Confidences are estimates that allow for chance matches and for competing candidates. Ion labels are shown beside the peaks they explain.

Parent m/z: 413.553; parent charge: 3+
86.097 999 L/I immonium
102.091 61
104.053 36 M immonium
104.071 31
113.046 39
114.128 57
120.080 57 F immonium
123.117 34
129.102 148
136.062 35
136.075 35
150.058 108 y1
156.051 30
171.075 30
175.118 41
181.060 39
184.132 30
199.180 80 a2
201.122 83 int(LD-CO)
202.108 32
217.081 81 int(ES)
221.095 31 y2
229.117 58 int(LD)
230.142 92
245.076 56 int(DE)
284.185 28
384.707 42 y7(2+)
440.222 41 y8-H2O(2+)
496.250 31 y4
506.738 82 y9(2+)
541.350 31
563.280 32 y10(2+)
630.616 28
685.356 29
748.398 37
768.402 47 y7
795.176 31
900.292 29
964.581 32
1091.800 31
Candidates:
1) ILDESGKKFAM - 0.99
Elemental formula: C55H91N13O17S | Calculated mass: 1237.6377 Da | Matched intensity: 65% | Cleavages seen: 6 of 10 | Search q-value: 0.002 | Protein: Protein disulfide-isomerase A4 (PDIA4, P13667) | Position in protein: 478-488 | Organism: Homo sapiens | Observed mass: 1237.637 Da | Residues whose order the peaks leave open: D3-E4, S5-K7, K8-F9

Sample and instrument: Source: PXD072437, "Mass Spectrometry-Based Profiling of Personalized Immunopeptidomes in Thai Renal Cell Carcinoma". Organism(s): Homo sapiens. Tissue pulverised and lysed; HLA class I complexes immunopurified with W6/32 antibody on Protein G; peptides eluted in 10% acetic acid; offline RP-HPLC into 11 pooled fractions; nano LC-MS/MS on Q Exactive, label-free. Experimental condition: material: kidney tumour tissue; clinical group: renal cell carcinoma; extract: HLA class I immunopeptides (W6/32 immunoprecipitation); fraction: 2. These peptides were analyzed without prior protease digestion. Spectra from Q Exactive HF.